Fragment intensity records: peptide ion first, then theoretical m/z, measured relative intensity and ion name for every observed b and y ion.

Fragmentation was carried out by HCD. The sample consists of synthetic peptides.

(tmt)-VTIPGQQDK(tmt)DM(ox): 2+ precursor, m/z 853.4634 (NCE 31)
329.239 | 49 <b1>
430.286 | 69 <b2>
543.370 | 100 <b3>
582.282 | 12 <y8++>
638.338 | 13 <y3>
638.824 | 1 <y9++>
640.423 | 1 <b4>
697.445 | 2 <b5>
713.427 | 7 <b9++>
753.365 | 3 <y4>
770.940 | 41 <b10++>
825.503 | 3 <b6>
881.424 | 2 <y5>
953.562 | 2 <b7>
1066.504 | 1 <y7>
1068.589 | 9 <b8>
1163.556 | 23 <y8>
1377.688 | 2 <y10>

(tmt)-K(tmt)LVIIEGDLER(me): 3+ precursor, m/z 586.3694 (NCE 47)
189.135 | 100 <y1>
294.218 | 68 <b1++>
318.177 | 7 <y2>
350.760 | 82 <b2++>
400.294 | 79 <b3++>
431.261 | 52 <y3>
456.836 | 36 <b4++>
513.378 | 13 <b5++>
546.288 | 3 <y4>
577.899 | 7 <b6++>
587.428 | 16 <b1>
603.310 | 17 <y5>
606.410 | 3 <b7++>
663.924 | 10 <b8++>
700.512 | 10 <b2>
732.352 | 9 <y6>
799.581 | 7 <b3>
845.436 | 9 <y7>
912.665 | 4 <b4>
958.520 | 9 <y8>
1057.589 | 4 <y9>
1170.673 | 4 <y10>

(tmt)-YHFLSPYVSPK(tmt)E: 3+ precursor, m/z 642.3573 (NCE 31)
148.060 | 2 <y1>
265.650 | 6 <b2++>
301.689 | 19 <y3++>
339.184 | 22 <b3++>
345.205 | 13 <y4++>
393.234 | 5 <b1>
395.726 | 10 <b4++>
439.242 | 37 <b5++>
487.768 | 18 <b6++>
505.318 | 9 <y2>
524.797 | 26 <y7++>
530.292 | 26 <b2>
568.313 | 7 <y8++>
569.300 | 40 <b7++>
602.371 | 85 <y3>
618.834 | 8 <b8++>
662.350 | 6 <b9++>
677.361 | 20 <b3>
689.403 | 100 <y4>
788.472 | 35 <y5>
790.445 | 31 <b4>
877.477 | 40 <b5>
951.535 | 7 <y6>
1048.588 | 16 <y7>
1135.620 | 5 <y8>
1137.593 | 5 <b7>
1236.661 | 2 <b8>

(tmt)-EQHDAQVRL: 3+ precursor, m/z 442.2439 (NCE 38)
132.102 | 3 <y1>
288.203 | 5 <y2>
312.669 | 18 <b3++>
359.213 | 53 <b1>
370.182 | 50 <b4++>
387.271 | 11 <y3>
405.701 | 11 <b5++>
419.730 | 6 <y7++>
469.730 | 6 <b6++>
487.271 | 100 <b2>
515.330 | 15 <y4>
519.264 | 2 <b7++>
586.367 | 50 <y5>
624.330 | 3 <b3>
701.394 | 42 <y6>
739.357 | 2 <b4>
810.394 | 2 <b5>
838.453 | 3 <y7>

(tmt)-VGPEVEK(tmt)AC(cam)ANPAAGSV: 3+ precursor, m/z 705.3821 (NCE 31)
118.086 | 4 <y1>
205.118 | 9 <y2>
262.140 | 3 <y3>
329.239 | 6 <b1>
333.177 | 2 <y4>
386.260 | 2 <b2>
501.267 | 8 <y6>
599.366 | 15 <b7++>
612.355 | 6 <b4>
634.884 | 19 <b8++>
711.424 | 3 <b5>
714.900 | 14 <b9++>
750.418 | 18 <b10++>
807.440 | 100 <b11++>
855.966 | 4 <b12++>
891.485 | 23 <b13++>
927.003 | 13 <b14++>
955.514 | 8 <b15++>
999.030 | 2 <b16++>

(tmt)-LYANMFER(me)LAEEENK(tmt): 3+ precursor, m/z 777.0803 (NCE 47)
343.254 | 100 <b1>
376.276 | 35 <y1>
490.319 | 29 <y2>
506.318 | 55 <b2>
577.355 | 46 <b3>
616.346 | 6 <y8++>
619.361 | 16 <y3>
691.398 | 94 <b4>
748.404 | 12 <y4>
822.438 | 39 <b5>
877.446 | 10 <y5>
912.462 | 5 <y13++>
948.484 | 14 <y6>
969.507 | 12 <b6>
1061.568 | 9 <y7>
1098.549 | 11 <b7>

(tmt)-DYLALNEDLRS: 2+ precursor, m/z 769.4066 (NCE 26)
345.197 | 17 <b1>
375.235 | 100 <y3>
508.260 | 8 <b2>
621.345 | 17 <b3>
692.382 | 17 <b4>
716.885 | 17 <b10++>
805.466 | 17 <b5>
1048.551 | 8 <b7>
1163.578 | 100 <b8>
1193.616 | 17 <y10>

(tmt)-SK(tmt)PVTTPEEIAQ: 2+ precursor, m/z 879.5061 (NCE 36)
147.076 | 22 <y1>
218.114 | 20 <y2>
317.202 | 6 <b1>
331.198 | 1 <y3>
536.842 | 50 <b6++>
585.368 | 1 <b7++>
649.890 | 59 <b8++>
674.460 | 24 <b2>
686.336 | 2 <y6>
714.411 | 100 <b9++>
770.953 | 13 <b10++>
806.472 | 5 <b11++>
870.581 | 11 <b4>
971.629 | 12 <b5>
1072.677 | 17 <b6>
1298.772 | 3 <b8>
1427.815 | 7 <b9>

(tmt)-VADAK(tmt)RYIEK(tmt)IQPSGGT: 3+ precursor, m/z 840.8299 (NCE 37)
120.066 | 3 <y1>
177.087 | 2 <y2>
321.140 | 9 <y4>
329.239 | 40 <b1>
400.276 | 16 <b2>
418.193 | 69 <y5>
472.302 | 3 <b5++>
515.303 | 100 <b3>
546.252 | 12 <y6>
550.353 | 19 <b6++>
573.322 | 7 <y9++>
586.340 | 5 <b4>
629.864 | 4 <y10++>
631.885 | 7 <b7++>
688.427 | 10 <b8++>
752.948 | 28 <b9++>
931.577 | 17 <b10++>
943.598 | 7 <b5>
968.075 | 5 <y13++>
988.119 | 16 <b11++>
1003.594 | 39 <y14++>
1016.594 | 14 <y8>
1052.148 | 28 <b12++>
1061.107 | 5 <y15++>
1096.626 | 17 <y16++>
1421.784 | 3 <y11>

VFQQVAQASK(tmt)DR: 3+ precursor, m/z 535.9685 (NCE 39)
175.119 | 45 <y1>
247.144 | 15 <b2>
290.146 | 3 <y2>
367.722 | 8 <y4++>
375.203 | 7 <b3>
403.240 | 19 <y5++>
467.269 | 22 <y6++>
502.788 | 87 <y7++>
552.322 | 79 <y8++>
616.351 | 100 <y9++>
680.381 | 72 <y10++>
734.436 | 2 <y4>
753.915 | 27 <y11++>
805.473 | 6 <y5>
933.531 | 5 <y6>
1004.569 | 10 <y7>
1103.637 | 5 <y8>

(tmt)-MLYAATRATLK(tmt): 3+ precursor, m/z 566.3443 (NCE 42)
361.211 | 74 <b1>
376.276 | 100 <y1>
409.276 | 7 <y5++>
459.800 | 5 <y6++>
474.295 | 64 <b2>
489.360 | 50 <y2>
495.319 | 5 <y7++>
518.794 | 12 <b7++>
530.837 | 5 <y8++>
590.407 | 41 <y3>
604.837 | 5 <b9++>
612.369 | 10 <y9++>
637.358 | 60 <b3>
661.445 | 48 <y4>
668.911 | 13 <y10++>
708.395 | 59 <b4>
779.432 | 33 <b5>
880.480 | 9 <b6>
1060.668 | 3 <y8>
1223.731 | 3 <y9>

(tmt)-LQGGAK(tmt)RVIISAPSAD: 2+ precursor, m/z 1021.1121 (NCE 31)
343.254 | 20 <b1>
389.167 | 44 <y4>
460.204 | 10 <y5>
471.313 | 14 <b2>
528.334 | 5 <b3>
547.236 | 4 <y6>
634.914 | 13 <b8++>
656.393 | 4 <b5>
691.456 | 34 <b9++>
747.998 | 57 <b10++>
785.959 | 6 <y14++>
791.514 | 48 <b11++>
827.032 | 100 <b12++>
849.989 | 13 <y15++>
875.559 | 8 <b13++>
919.075 | 35 <b14++>
954.593 | 59 <b15++>
1028.573 | 5 <y10>
1268.820 | 4 <b8>
1381.904 | 4 <b9>
1494.988 | 6 <b10>
1570.911 | 6 <y14>
1653.058 | 5 <b12>
1698.970 | 5 <y15>

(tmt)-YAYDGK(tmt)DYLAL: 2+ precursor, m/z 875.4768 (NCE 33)
393.234 | 23 <b1>
464.271 | 16 <b2>
578.824 | 7 <b6++>
627.334 | 8 <b3>
636.337 | 100 <b7++>
717.869 | 44 <b8++>
742.361 | 47 <b4>
774.411 | 76 <b9++>
799.382 | 1 <b5>
809.930 | 62 <b10++>
951.571 | 1 <y6>
1008.593 | 28 <y7>
1123.620 | 5 <y8>
1271.667 | 1 <b7>
1286.683 | 7 <y9>
1357.720 | 7 <y10>

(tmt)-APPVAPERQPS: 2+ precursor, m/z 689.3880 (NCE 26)
203.103 | 5 <y2>
301.207 | 74 <b1>
331.161 | 1 <y3>
398.260 | 5 <b2>
487.262 | 7 <y4>
490.762 | 4 <y9++>
524.311 | 17 <b8++>
539.288 | 100 <y10++>
588.340 | 19 <b9++>
594.381 | 5 <b4>
636.867 | 3 <b10++>
665.418 | 14 <b5>
713.358 | 10 <y6>
784.395 | 6 <y7>
883.463 | 1 <y8>
891.514 | 4 <b7>
980.516 | 8 <y9>
1047.615 | 1 <b8>
1077.569 | 76 <y10>